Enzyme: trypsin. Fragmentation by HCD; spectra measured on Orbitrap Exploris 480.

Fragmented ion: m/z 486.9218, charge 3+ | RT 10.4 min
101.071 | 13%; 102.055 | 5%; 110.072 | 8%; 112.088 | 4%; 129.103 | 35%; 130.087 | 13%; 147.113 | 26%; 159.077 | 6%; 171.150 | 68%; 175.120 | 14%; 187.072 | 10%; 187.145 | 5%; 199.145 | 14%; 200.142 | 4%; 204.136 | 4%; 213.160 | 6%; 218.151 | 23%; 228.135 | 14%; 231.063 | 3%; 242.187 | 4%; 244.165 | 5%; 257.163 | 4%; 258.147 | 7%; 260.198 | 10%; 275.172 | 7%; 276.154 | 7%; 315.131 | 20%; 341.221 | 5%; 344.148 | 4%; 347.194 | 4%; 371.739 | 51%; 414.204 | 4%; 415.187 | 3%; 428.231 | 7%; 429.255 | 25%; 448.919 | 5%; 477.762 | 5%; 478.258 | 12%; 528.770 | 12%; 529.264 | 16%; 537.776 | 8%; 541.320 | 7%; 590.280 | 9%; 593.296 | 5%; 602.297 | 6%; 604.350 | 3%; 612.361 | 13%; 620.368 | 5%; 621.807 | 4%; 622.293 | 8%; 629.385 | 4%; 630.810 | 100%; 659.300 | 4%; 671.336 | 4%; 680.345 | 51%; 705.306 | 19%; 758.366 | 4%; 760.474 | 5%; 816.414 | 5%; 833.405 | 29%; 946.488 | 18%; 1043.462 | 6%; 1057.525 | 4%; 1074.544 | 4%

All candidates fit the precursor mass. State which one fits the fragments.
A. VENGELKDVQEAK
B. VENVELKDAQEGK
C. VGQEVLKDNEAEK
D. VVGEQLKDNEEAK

D fits best.

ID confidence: 99%
Labelled peaks: 101.071 = Imm-Q; 102.055 = Imm-E; 129.103 = y1-H2O; 130.087 = y1-NH3; 147.113 = y1; 159.077 = internal GE-CO; 171.150 = a2; 187.072 = internal GE; 199.145 = b2; 218.151 = y2; 242.187 = internal LK; 315.131 = internal GEQ; 344.148 = y6-H2O++; 347.194 = y3; 528.770 = y9-H2O++; 529.264 = y9-NH3++; 537.776 = y9++; 590.280 = y5; 593.296 = y10-H2O++; 602.297 = y10++; 621.807 = y11-H2O++; 622.293 = y11-NH3++; 630.810 = y11++; 671.336 = y12-H2O++; 680.345 = y12++; 705.306 = y6; 833.405 = y7; 946.488 = y8; 1057.525 = y9-NH3; 1074.544 = y9